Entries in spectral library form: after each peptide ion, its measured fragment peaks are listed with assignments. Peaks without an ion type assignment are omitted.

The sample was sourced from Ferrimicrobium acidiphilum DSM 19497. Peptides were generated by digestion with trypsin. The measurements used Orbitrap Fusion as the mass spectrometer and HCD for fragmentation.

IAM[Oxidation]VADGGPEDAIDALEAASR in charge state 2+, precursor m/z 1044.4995
	mz[262.153] = 126 y2
	mz[318.146] = 128 internal AM[Oxidation]V
	mz[332.164] = 504 b3
	mz[333.187] = 125 y3
	mz[404.225] = 190 y4
	mz[431.231] = 190 b4
	mz[502.271] = 181 b5
	mz[533.276] = 192 y5
	mz[617.299] = 189 b6
	mz[646.345] = 179 y6
	mz[674.315] = 152 b7
	mz[717.388] = 262 y7
	mz[731.339] = 184 b8
	mz[832.417] = 436 y8
	mz[1016.552] = 159 y10
	mz[1035.502] = 296 p-H2O 2+
	mz[1131.556] = 215 y11
	mz[1143.518] = 136 b12
	mz[1357.660] = 999 y13
	mz[1414.678] = 528 y14
	mz[1471.704] = 979 y15
	mz[1586.729] = 900 y16
	mz[1657.776] = 792 y17
	mz[1756.834] = 296 y18
How sure: firm

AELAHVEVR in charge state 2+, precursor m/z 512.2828
	mz[110.071] = 146 Imm-H
	mz[173.091] = 281 a2
	mz[201.087] = 530 b2
	mz[274.187] = 462 y2
	mz[314.172] = 258 b3
	mz[320.183] = 512 y5 2+
	mz[355.701] = 557 y6 2+
	mz[403.231] = 281 y3
	mz[412.244] = 917 y7 2+
	mz[502.299] = 504 y4
	mz[639.359] = 999 y5
	mz[710.395] = 727 y6
	mz[750.378] = 262 b7
	mz[823.481] = 450 y7
How sure: firm